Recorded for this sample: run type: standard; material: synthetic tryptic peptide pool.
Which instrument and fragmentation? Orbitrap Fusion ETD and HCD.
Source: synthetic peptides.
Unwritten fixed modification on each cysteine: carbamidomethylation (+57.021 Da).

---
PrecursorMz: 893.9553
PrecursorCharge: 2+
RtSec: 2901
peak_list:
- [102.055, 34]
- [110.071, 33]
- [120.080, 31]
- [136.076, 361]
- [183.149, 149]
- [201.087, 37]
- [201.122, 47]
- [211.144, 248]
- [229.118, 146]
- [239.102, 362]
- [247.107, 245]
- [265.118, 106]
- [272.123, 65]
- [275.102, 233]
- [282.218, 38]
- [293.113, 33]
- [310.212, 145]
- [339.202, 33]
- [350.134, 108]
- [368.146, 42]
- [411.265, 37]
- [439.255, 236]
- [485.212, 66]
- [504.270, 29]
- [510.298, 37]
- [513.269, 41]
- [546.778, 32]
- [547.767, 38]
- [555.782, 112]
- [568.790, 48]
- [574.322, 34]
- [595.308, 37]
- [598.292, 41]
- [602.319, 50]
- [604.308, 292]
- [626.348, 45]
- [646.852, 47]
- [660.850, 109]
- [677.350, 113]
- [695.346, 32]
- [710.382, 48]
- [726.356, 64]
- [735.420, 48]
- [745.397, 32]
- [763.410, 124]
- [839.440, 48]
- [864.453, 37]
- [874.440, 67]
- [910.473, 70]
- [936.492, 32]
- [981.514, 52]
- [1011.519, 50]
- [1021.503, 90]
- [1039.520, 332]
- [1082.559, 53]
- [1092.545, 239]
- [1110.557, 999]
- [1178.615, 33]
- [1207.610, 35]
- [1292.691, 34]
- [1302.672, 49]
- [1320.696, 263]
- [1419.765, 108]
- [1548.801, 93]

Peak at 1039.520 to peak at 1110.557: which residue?
The step is 71.037; alanine (A) has residue mass 71.037 and matches it.

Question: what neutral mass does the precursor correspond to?
From (m/z − 1.00728) × 2 we get 1785.896 Da.

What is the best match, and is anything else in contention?
EAAIQLHEFAPLVEYG (99%)

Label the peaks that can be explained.
239.102: y_2; 368.146: y_3; 677.350: y_6; 201.087: b_2; 272.123: b_3; 513.269: b_5; 626.348: b_6; 763.410: b_7; 1039.520: b_9; 1110.557: b_10; 555.782: b_10 2+; 1207.610: b_11; 604.308: b_11 2+; 1320.696: b_12; 660.850: b_12 2+; 1419.765: b_13; 710.382: b_13 2+; 1548.801: b_14; 350.134: y_3-H2O; 745.397: b_7-H2O; 874.440: b_8-H2O; 1021.503: b_9-H2O; 1092.545: b_10-H2O; 546.778: b_10-H2O 2+; 595.308: b_11-H2O 2+; 1302.672: b_12-H2O; 102.055: a_1; 735.420: a_7; 1011.519: a_9; 1082.559: a_10; 1292.691: a_12; 183.149: int PL-CO; 201.122: int VE-CO; 211.144: int PL; 229.118: int VE; 265.118: int EY-CO; 275.102: int EY-H2O; 293.113: int EY; 310.212: int PLV; 439.255: int PLVE; 485.212: int HEFA; 602.319: int PLVEY; 110.071: immonium H; 120.080: immonium F; 136.076: immonium Y